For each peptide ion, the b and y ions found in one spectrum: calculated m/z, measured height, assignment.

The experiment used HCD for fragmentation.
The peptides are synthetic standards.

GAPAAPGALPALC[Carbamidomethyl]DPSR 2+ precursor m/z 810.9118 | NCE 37
129.0659   1 [b2]
175.1190   9 [y1]
226.1186   54 [b3]
262.1510   1 [y2]
297.1557   35 [b4]
359.2037   100 [y3]
368.1928   15 [b5]
458.2213   4 [y8^2]
465.2456   3 [b6]
474.2307   2 [y4]
522.2671   1 [b7]
593.3042   1 [b8]
627.3190   2 [y12^2]
634.2614   4 [y5]
706.3882   1 [b9]
747.3454   4 [y6]
818.3825   4 [y7]
915.4353   60 [y8]
1028.5193   7 [y9]
1099.5564   4 [y10]
1156.5779   8 [y11]
1253.6307   73 [y12]
1324.6678   5 [y13]
1395.7050   3 [y14]

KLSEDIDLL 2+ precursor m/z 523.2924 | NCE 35
132.1019   100 [y1]
242.1863   9 [b2]
245.1860   25 [y2]
329.2183   4 [b3]
458.2609   6 [b4]
573.2878   27 [b5]
686.3719   18 [b6]
801.3989   91 [b7]
914.4829   20 [b8]

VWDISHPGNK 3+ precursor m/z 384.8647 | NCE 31
147.1128   10 [y1]
208.1186   3 [y4^2]
261.1557   8 [y2]
276.6481   3 [y5^2]
286.1550   7 [b2]
318.1772   13 [y3]
320.1641   9 [y6^2]
376.7061   4 [y7^2]
401.1819   2 [b3]
415.2299   100 [y4]
434.2196   5 [y8^2]
552.2889   8 [y5]
639.3209   31 [y6]
752.4050   13 [y7]
867.4319   18 [y8]

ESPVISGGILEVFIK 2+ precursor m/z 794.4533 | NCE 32
147.1128   7 [y1]
217.0819   3 [b2]
260.1969   6 [y2]
314.1347   5 [b3]
407.2653   20 [y3]
413.2031   19 [b4]
506.3337   17 [y4]
526.2871   7 [b5]
588.3553   1 [y11^2]
613.3192   2 [b6]
635.3763   10 [y5]
686.4160   15 [y13^2]
727.3621   1 [b8]
729.9319   1 [y14^2]
748.4603   13 [y6]
840.4462   1 [b9]
861.5444   4 [y7]
918.5659   10 [y8]
953.5302   1 [b10]
975.5873   35 [y9]
1062.6194   100 [y10]
1082.5729   1 [b11]
1175.7035   61 [y11]
1181.6412   1 [b12]
1274.7719   9 [y12]
1371.8246   5 [y13]

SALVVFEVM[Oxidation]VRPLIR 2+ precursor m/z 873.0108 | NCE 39
159.0764   17 [b2]
175.1190   62 [y1]
272.1605   100 [b3]
288.2030   5 [y2]
371.2289   47 [b4]
498.3398   22 [y4]
500.3102   2 [y8^2]
617.3657   3 [b6]
654.4410   3 [y5]
746.4083   6 [b7]
753.5094   6 [y6]

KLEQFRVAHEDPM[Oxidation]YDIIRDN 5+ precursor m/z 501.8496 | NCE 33
133.0608   5 [y1]
242.1863   2 [b2]
248.0877   2 [y2]
259.1401   4 [y4^2]
315.6821   4 [y5^2]
370.5453   3 [b9^3]
371.2289   2 [b3]
401.7321   1 [b6^2]
404.1888   42 [y3]
413.5595   2 [b10^3]
451.9019   94 [b11^3]
484.2528   55 [b12^3]
486.7849   3 [b8^2]
517.2729   100 [y4]
533.2646   51 [b13^3]
555.3143   9 [b9^2]
576.7713   1 [y9^2]
587.6190   1 [b14^3]
619.8356   6 [b10^2]
620.6284   2 [y15^3]
625.9613   9 [b15^3]
630.3569   47 [y5]
677.3491   76 [b11^2]
725.8755   10 [b12^2]
745.3839   11 [y6]
753.3844   2 [b18^3]
799.3932   16 [b13^2]
908.4472   2 [y7]
938.4384   2 [b15^2]
972.5625   1 [b8]

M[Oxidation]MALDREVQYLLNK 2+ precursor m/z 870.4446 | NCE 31
147.1128   35 [y1]
261.1557   100 [y2]
279.0832   14 [b2]
350.1203   7 [b3]
374.2398   54 [y3]
487.3239   18 [y4]
545.7546   62 [b9^2]
627.2863   49 [b10^2]
650.3872   18 [y5]
683.8283   17 [b11^2]
962.4434   20 [b8]
1090.5020   40 [b9]
1253.5653   25 [b10]
1366.6494   27 [b11]
1479.7334   29 [b12]

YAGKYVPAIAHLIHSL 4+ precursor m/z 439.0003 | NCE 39
110.0706   100 [immonium H]
132.1019   15 [y1]
219.1339   19 [y2]
235.1077   16 [b2]
235.1421   21 [y4^2]
292.1292   3 [b3]
356.1928   36 [y3]
357.8818   2 [y10^3]
360.2136   8 [y6^2]
395.7321   6 [y7^2]
420.2242   23 [b4]
445.2591   1 [y12^3]
452.2742   5 [y8^2]
469.2769   10 [y4]
487.7927   4 [y9^2]
536.3191   6 [y10^2]
582.3610   7 [y5]
583.2875   14 [b5]
682.3559   3 [b6]
719.4199   7 [y6]
790.4570   8 [y7]
850.4457   1 [b8]
903.5411   3 [y8]
974.5782   3 [y9]
1071.6310   1 [y10]

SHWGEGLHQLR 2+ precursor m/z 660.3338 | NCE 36
175.1190   22 [y1]
225.0982   100 [b2]
288.2030   5 [y2]
411.1775   16 [b3]
416.2616   6 [y3]
548.2883   6 [y9^2]
553.3205   14 [y4]
723.4260   16 [y6]
852.4686   9 [y7]
909.4901   61 [y8]
1095.5695   76 [y9]

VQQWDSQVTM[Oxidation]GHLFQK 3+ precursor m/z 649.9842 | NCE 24
147.1128   7 [y1]
228.1343   68 [b2]
275.1714   5 [y2]
356.1928   20 [b3]
422.2398   7 [y3]
489.2473   7 [y8^2]
535.3239   5 [y4]
538.7815   6 [y9^2]
542.2722   4 [b4]
602.8108   3 [y10^2]
646.3268   17 [y11^2]
657.2991   2 [b5]
672.3828   1 [y5]
703.8403   29 [y12^2]
729.4042   6 [y6]
744.3311   1 [b6]
796.8799   61 [y13^2]
860.9092   100 [y14^2]
876.4396   5 [y7]
924.9385   3 [y15^2]
977.4873   13 [y8]
1076.5558   5 [y9]
1291.6464   2 [y11]
1406.6732   3 [y12]

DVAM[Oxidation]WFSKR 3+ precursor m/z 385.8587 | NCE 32
175.1190   45 [y1]
215.1026   11 [b2]
269.1608   3 [y4^2]
303.2139   6 [y2]
362.2005   13 [y5^2]
390.2459   33 [y3]
435.7182   13 [y6^2]
471.2367   11 [y7^2]
537.3143   60 [y4]
723.3937   100 [y5]

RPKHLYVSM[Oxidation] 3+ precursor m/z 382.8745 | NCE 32
166.0532   100 [y1]
253.0853   36 [y2]
254.1611   62 [b2]
260.1612   13 [b4^2]
316.7032   47 [b5^2]
382.2561   56 [b3]
398.2348   64 [b6^2]
447.7690   30 [b7^2]
519.3150   58 [b4]
632.3991   30 [b5]
795.4624   21 [b6]

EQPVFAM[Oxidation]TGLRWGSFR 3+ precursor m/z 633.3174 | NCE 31
175.1190   5 [y1]
258.1085   15 [b2]
409.2194   1 [y3]
489.7670   1 [y8^2]
540.2909   4 [y9^2]
613.8086   9 [y10^2]
649.3271   23 [y11^2]
652.3202   3 [y5]
722.8613   77 [y12^2]
772.3956   20 [y13^2]
820.9219   100 [y14^2]